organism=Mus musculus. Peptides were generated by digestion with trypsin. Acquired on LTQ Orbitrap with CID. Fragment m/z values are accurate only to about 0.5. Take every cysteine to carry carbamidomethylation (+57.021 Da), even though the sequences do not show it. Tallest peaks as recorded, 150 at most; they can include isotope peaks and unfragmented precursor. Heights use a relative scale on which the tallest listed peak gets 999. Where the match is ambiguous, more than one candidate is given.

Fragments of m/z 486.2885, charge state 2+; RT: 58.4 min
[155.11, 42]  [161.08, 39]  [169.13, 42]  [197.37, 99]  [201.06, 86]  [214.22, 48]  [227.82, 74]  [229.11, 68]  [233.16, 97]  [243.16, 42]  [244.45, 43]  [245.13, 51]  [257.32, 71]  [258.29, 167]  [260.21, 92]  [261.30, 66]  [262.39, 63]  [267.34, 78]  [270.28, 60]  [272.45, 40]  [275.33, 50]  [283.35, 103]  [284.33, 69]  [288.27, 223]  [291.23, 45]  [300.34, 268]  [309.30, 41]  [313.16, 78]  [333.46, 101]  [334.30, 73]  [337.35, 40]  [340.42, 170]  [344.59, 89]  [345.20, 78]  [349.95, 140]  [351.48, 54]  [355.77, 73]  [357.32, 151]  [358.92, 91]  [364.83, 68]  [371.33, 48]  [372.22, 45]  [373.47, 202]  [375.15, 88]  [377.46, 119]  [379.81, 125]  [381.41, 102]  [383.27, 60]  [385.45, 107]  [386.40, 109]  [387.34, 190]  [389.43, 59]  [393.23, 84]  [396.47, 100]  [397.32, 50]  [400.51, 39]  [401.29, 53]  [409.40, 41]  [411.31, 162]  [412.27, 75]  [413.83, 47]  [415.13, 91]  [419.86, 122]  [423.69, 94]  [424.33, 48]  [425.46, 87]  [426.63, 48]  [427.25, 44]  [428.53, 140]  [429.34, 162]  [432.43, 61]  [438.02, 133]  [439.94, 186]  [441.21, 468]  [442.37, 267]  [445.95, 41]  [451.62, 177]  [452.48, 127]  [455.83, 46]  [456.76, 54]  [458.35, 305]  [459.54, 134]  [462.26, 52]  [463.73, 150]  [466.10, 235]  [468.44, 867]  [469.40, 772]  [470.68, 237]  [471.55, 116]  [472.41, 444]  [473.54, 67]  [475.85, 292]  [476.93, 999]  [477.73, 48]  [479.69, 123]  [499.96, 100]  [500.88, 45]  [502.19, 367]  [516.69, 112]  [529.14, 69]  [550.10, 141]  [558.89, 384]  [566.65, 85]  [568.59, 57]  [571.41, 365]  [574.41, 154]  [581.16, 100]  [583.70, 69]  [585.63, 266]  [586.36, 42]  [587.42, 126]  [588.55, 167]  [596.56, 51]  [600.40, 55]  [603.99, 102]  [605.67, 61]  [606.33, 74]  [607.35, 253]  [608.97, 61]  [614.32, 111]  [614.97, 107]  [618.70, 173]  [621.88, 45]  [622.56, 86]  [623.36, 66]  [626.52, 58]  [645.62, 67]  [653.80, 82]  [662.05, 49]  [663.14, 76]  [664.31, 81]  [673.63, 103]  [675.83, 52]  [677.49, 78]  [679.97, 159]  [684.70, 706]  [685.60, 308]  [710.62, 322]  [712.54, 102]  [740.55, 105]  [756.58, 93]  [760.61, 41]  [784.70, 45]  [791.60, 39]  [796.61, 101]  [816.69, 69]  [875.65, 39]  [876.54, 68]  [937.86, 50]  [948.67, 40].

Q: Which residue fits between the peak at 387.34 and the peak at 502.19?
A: Peak-to-peak difference 114.85; matches aspartate (D), residue mass 115.03.

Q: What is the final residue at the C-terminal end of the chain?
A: Arginine, i.e. R.

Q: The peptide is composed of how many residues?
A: Peptide length = 8 residues.

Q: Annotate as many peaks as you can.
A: 288.27 y2 +LR, 387.34 y3 +V, 502.19 y4 +D, 712.54 y6 +PL, 260.21 b2 +KM, 357.32 b3 +P, 684.70 b6 +LDV, 340.42 b3-NH3, 476.93 prec-H2O++, 685.60 b6 iso1

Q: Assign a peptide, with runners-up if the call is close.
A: KMPLDVLR, 90%